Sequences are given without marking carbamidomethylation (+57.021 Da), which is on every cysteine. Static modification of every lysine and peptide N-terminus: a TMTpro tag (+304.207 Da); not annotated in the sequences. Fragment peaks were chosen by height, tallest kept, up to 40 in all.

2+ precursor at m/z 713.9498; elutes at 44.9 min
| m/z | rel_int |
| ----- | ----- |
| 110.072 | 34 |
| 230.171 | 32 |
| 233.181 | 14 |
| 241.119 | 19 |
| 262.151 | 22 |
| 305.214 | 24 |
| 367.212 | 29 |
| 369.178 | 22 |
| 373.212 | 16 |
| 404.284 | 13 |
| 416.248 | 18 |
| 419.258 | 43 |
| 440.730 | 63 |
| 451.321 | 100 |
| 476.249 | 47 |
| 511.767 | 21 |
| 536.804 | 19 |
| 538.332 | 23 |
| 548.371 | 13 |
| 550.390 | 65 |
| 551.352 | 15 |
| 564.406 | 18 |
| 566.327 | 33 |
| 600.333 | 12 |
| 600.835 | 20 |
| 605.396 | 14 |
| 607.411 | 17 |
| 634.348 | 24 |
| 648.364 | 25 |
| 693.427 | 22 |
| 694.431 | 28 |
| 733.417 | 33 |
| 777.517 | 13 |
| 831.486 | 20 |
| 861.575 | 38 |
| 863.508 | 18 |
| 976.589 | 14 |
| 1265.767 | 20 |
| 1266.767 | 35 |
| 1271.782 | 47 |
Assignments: {"y1": 451.321, "y2": 564.406, "y5": 861.575, "b1": 419.258, "b2": 566.327, "b6": 976.589, "a2": 538.332, "whole tag": 305.214}
Sequences that fit:
1) NFPSLIK: highly likely, 95%
Modified residues: only the fixed ones
Calculated mass: 1425.8841 Da
Intensity explained: 27%
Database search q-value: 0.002
Protein match: Protein O-GlcNAcase (OGA, O60502)
Protein positions: 838-844
Protein's organism: Homo sapiens
Specificity: one end was not made by the enzyme
Order not shown by the fragments: P3-L5

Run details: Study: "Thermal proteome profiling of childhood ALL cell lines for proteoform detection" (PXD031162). The analysed material came from Homo sapiens. Recorded for this sample: material: cells; health: childhood B cell precursor acute lymphoblastic leukemia; extract: soluble protein after heat treatment; fraction: 57. Digestion was done with trypsin. The fragmentation method was HCD, and the measurements were made on Q Exactive HF.